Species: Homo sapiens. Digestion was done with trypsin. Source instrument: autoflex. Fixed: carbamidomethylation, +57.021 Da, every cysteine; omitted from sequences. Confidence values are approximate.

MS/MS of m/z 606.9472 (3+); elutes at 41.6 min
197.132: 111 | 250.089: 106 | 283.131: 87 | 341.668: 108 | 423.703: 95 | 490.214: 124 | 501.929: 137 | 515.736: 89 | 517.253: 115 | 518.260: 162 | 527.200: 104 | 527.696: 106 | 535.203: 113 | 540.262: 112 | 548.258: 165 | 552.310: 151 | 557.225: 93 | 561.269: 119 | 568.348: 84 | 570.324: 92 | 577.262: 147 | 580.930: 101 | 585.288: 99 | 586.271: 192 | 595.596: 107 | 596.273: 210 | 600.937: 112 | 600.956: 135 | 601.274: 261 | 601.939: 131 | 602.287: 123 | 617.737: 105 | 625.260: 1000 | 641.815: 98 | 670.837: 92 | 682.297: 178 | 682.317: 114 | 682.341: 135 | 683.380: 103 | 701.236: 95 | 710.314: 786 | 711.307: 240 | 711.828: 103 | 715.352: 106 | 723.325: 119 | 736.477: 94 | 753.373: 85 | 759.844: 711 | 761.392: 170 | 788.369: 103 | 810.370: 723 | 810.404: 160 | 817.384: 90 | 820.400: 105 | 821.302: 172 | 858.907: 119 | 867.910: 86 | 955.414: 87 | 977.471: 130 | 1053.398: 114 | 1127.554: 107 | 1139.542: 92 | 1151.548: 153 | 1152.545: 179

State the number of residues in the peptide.
Peptide length = 16 residues.

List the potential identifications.
AQTVGLPVTMHS(ph)PNMR
ID confidence: 99%
Could also be: none in contention

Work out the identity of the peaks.
- y4, 517.253
- y6, 821.302
- y8, 1053.398
- y8 2+, 527.200
- y10 2+, 625.260
- y12 2+, 710.314
- y13 2+, 759.844
- y14 2+, 810.370
- b6, 570.324
- y5-H3PO4, 586.271
- y6-H3PO4, 723.325
- y8-H3PO4, 955.414
- y10-H3PO4, 1151.548
- y14-H3PO4 2+, 761.392
- b6-H2O, 552.310
- precursor-H2O 3+, 600.937
- precursor-NH3 3+, 601.274
- y10-H3PO4 isotope, 1152.545

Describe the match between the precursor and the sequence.
theoretical_mz=606.9512; error=-6.6 ppm.

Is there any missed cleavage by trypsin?
Missed cleavages: none.

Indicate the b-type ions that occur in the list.
b6.